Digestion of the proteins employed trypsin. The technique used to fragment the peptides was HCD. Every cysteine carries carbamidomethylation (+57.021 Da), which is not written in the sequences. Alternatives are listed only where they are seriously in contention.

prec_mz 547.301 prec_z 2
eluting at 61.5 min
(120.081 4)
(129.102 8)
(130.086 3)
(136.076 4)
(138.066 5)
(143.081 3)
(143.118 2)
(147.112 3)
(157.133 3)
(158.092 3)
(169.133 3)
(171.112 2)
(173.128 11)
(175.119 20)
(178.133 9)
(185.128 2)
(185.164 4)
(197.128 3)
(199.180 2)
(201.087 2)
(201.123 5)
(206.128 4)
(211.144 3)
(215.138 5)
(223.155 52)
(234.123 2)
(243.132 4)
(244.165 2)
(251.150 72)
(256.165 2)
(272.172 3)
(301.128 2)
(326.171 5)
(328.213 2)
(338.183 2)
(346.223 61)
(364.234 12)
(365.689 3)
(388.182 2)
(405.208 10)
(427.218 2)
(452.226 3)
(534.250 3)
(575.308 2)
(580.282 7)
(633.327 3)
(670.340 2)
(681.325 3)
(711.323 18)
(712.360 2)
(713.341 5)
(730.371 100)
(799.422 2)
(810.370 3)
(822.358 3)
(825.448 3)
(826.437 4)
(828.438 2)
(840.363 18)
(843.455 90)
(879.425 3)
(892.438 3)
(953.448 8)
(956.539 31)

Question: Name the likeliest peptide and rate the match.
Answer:
* HLLPVETQ[Deamidated]R, 99%

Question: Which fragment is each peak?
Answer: {"730.371": "y6+", "843.455": "y7+", "251.150": "b2+", "346.223": "b3-H2O+", "223.155": "a2+", "956.539": "y8+", "175.119": "y1+", "364.234": "b3+", "405.208": "y3+", "713.341": "y6-NH3+", "326.171": "PVE internal", "826.437": "y7-NH3+", "825.448": "y7-H2O+", "365.689": "y6++", "169.133": "PV-CO internal", "534.250": "y4+", "158.092": "y1-NH3+", "197.128": "PV internal", "211.144": "LP internal", "712.360": "y6-H2O+", "388.182": "y3-NH3+", "427.218": "PVET internal"}
Probable second peptide in the scan: AALEMQNYR/2 at m/z 548.26, with b2+ 143.081, b3+ 256.165, y2+ 338.183, y3+ 452.226, y4+ 580.282, y5+ 711.323, y6+ 840.363, y7+ 953.448